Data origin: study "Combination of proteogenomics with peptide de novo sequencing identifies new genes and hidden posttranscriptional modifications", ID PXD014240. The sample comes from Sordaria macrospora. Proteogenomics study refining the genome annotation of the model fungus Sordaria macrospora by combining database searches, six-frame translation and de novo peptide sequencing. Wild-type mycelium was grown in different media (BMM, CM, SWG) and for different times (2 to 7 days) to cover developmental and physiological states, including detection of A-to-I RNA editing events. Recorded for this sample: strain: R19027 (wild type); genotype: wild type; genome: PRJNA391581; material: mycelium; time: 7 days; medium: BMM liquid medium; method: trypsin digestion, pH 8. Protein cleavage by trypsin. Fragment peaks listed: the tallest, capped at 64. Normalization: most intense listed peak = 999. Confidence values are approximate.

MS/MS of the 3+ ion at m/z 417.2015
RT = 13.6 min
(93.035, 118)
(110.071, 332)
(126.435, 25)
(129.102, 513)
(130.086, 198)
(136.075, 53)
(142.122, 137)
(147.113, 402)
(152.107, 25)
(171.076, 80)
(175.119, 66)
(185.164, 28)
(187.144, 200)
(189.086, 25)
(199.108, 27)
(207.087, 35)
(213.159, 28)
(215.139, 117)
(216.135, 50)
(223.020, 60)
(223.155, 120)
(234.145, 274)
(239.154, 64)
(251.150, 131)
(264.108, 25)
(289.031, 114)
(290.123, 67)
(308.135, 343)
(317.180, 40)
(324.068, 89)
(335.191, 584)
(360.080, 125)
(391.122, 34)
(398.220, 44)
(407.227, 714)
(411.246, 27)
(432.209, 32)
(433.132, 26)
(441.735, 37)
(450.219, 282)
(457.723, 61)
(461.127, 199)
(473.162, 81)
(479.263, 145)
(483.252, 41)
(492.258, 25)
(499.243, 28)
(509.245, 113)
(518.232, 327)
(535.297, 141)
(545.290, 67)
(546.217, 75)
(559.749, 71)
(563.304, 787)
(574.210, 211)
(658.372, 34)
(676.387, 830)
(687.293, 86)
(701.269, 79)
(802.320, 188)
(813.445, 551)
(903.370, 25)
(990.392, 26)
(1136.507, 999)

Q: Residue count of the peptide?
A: The peptide is 10 residues long.

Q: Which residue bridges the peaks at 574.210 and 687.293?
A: Delta = 113.083; match: leucine or isoleucine (L/I) (residue mass 113.084).

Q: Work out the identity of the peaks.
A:
mz,ion
147.113,y1 +K
234.145,y2 +S
335.191,y3 +T
450.219,y4 +D
563.304,y5 +L
676.387,y6 +I
813.445,y7 +H
407.227,y7(2+)
518.232,y8(2+) +C[Cysteinyl]
1136.507,y9 +T
215.139,b2 +IT
574.210,b4 +C[Cysteinyl]H
687.293,b5 +I
129.102,y1-H2O
130.086,y1-NH3
216.135,y2-H2O
317.180,y3-H2O
432.209,y4-H2O
545.290,y5-H2O
658.372,y6-H2O
398.220,y7-H2O(2+)
559.749,y9-H2O(2+)
187.144,a2
546.217,a4
171.076,internal-TS-H2O
189.086,internal-TS
223.155,internal-HI-CO
251.150,internal-HI
324.068,internal-TC[Cysteinyl]
360.080,internal-C[Cysteinyl]H
461.127,internal-TC[Cysteinyl]H
473.162,internal-C[Cysteinyl]HI
479.263,internal-HILD
110.071,Imm-H

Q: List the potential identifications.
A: ITC[Cysteinyl]HILDTSK
Estimated probability: 90%

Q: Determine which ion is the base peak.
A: m/z 1136.507: y9, the last 9 residues (TCHILDTSK), charge 1+.

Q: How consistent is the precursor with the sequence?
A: The mass error is -1.3 ppm, as the calculated m/z is 417.2020.

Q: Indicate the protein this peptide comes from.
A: 5-hydroxyisourate hydrolase (SMACR_04493, A0A8S9A055), residues 7 to 16.

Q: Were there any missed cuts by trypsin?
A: Count: 0.